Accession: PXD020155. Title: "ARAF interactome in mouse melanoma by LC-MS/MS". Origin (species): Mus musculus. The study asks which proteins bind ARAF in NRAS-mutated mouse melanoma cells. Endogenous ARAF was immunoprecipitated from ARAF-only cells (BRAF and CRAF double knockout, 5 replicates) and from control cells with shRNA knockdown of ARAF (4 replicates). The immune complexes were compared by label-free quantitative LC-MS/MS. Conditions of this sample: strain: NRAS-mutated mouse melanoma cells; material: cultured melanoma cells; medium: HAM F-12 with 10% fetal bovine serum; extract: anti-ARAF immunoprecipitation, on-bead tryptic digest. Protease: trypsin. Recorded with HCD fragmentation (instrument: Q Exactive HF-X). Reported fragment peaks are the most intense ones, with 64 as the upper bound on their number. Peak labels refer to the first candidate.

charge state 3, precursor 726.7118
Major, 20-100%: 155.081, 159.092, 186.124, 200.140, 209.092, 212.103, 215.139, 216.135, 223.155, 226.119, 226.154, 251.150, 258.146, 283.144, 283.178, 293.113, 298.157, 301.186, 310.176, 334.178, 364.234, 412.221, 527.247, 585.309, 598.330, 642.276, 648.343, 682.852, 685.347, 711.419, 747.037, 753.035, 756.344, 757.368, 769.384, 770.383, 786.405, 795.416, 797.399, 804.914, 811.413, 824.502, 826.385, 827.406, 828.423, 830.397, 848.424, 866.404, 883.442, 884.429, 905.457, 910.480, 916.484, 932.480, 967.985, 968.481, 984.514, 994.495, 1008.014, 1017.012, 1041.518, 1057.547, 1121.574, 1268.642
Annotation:
159.092 → immonium W
258.146 → y2-NH3
298.157 → b2-NH3
334.178 → int(SFV)
585.309 → y4
648.343 → b5
757.368 → y12-NH3²⁺
770.383 → y6
811.413 → b6
910.480 → b7
932.480 → y15²⁺
984.514 → y8
1017.012 → y16-NH3²⁺
1057.547 → b8
1121.574 → y9
1268.642 → y10
Candidate: KWSFVYVFHTLGQYFQK
Estimated confidence: 99%
Modified residues: none
Formula: C109H148N24O24
Error: +1.7 ppm
Explained intensity: 26%
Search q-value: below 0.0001
From protein: Transmembrane glycoprotein NMB (Gpnmb, Q99P91)
Residues: 170-186
Taxon: Mus musculus
Observed mass: 2177.114 Da